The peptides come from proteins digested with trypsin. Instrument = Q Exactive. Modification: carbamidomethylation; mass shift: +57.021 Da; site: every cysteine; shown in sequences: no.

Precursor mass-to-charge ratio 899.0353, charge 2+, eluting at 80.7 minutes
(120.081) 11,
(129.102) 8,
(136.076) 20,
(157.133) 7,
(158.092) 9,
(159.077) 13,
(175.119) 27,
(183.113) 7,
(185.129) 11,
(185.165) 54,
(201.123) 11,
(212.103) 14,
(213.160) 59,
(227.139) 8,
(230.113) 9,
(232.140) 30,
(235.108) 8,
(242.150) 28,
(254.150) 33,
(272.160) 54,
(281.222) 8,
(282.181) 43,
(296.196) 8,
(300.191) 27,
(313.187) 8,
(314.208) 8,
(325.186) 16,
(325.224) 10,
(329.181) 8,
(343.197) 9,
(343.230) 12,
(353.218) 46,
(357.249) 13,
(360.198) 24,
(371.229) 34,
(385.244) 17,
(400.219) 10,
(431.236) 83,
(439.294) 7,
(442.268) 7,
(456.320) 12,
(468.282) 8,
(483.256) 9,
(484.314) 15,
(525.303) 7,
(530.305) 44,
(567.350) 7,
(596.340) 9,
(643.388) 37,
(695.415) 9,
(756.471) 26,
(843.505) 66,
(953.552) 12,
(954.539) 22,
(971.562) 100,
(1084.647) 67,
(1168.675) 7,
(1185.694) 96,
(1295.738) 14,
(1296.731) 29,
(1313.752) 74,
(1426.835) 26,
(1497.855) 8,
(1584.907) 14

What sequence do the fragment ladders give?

Given a precursor m/z of 899.0353 and a charge of 2+, the neutral mass equals 1796.056 Da.

Start at 19.018 (water plus a proton) and follow the y series from the C-terminus:
y1 175.119: +156.101 = R
y2 232.140: +57.021 = G
y3 360.198: +128.058 = Q
y4 431.236: +71.038 = A
y5 530.305: +99.069 = V
y6 643.388: +113.083 = L/I
y7 756.471: +113.083 = L/I
y8 843.505: +87.034 = S
y9 971.562: +128.057 = Q
y10 1084.647: +113.085 = L/I
y11 1185.694: +101.047 = T
y12 1313.752: +128.058 = Q
y13 1426.835: +113.083 = L/I
y15 1584.907: +158.072 = a gap that fits A + S, or G + T (order open)
MH+ minus the last y ion: 212.16 = a gap that fits L/I + V (order open)

With a proton (1.007) as the starting point, the b ladder from the N-terminus reads:
b2 213.160: +212.153 = a gap that fits L/I + V (order open)
b3 300.191: +87.031 = S
b4 371.229: +71.038 = A
b5 484.314: +113.085 = L/I

From these steps alone: [212.153]SALQTLQSLLVAQGR. I and L are not distinguished.

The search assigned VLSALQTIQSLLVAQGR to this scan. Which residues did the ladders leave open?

VL accounts for the 212.153 gap (calc. 212.152).
Whole peptide: calculated 1796.052 Da, measured 1796.056.

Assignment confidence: 99%
Peaks accounted for:
| m/z | ion |
|---|---|
| 157.133 | int. AL-CO |
| 158.092 | y1-NH3 |
| 159.077 | int. SA |
| 175.119 | y1 |
| 183.113 | int. LS-H2O |
| 185.129 | int. AL |
| 185.165 | a2 |
| 201.123 | int. LS |
| 212.103 | int. QT-H2O |
| 213.160 | b2 |
| 230.113 | int. QT |
| 232.140 | y2 |
| 242.150 | int. LQ |
| 254.150 | int. LSA-H2O |
| 272.160 | int. LSA |
| 282.181 | b3-H2O |
| 296.196 | int. SLL-H2O |
| 300.191 | b3 |
| 313.187 | int. ALQ |
| 314.208 | int. SLL |
| 325.186 | int. LQT-H2O |
| 329.181 | int. IQS |
| 343.197 | int. LQT |
| 353.218 | b4-H2O |
| 360.198 | y3 |
| 371.229 | b4 |
| 385.244 | int. LSAL |
| 400.219 | int. SALQ |
| 431.236 | y4 |
| 442.268 | int. IQSL |
| 456.320 | a5 |
| 484.314 | b5 |
| 530.305 | y5 |
| 643.388 | y6 |
| 756.471 | y7 |
| 843.505 | y8 |
| 953.552 | y9-H2O |
| 954.539 | y9-NH3 |
| 971.562 | y9 |
| 1084.647 | y10 |
| 1168.675 | y11-NH3 |
| 1185.694 | y11 |
| 1295.738 | y12-H2O |
| 1296.731 | y12-NH3 |
| 1313.752 | y12 |
| 1426.835 | y13 |
| 1584.907 | y15 |